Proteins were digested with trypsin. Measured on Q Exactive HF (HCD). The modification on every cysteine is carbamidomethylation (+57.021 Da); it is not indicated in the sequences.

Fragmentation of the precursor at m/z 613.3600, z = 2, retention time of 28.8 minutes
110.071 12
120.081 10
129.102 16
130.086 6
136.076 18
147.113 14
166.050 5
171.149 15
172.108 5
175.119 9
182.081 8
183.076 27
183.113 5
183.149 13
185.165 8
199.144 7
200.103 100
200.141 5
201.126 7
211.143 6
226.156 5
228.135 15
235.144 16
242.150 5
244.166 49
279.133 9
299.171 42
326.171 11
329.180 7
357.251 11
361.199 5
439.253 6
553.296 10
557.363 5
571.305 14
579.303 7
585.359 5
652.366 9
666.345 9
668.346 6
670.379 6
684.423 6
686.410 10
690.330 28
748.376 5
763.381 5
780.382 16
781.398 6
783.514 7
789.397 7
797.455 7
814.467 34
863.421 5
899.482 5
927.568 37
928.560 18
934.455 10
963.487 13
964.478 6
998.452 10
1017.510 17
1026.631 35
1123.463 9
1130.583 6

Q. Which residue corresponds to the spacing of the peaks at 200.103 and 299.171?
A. The residue matching the gap of 99.068 is valine (V), residue mass 99.068.

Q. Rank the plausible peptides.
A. AQVIQETVIPK (0.99)

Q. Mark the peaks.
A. 147.113 (y1) | 244.166 (y2) | 357.251 (y3) | 557.363 (y5) | 686.410 (y6) | 814.467 (y7) | 200.103 (b2) | 299.171 (b3) | 129.102 (y1-H2O) | 130.086 (y1-NH3) | 226.156 (y2-H2O) | 183.076 (b2-NH3) | 172.108 (a2) | 183.149 (internal-IP-CO) | 200.141 (internal-QV-CO) | 211.143 (internal-IP) | 228.135 (internal-QV) | 242.150 (internal-IQ)

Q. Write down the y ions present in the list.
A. y1, y2, y3, y5, y6 and y7.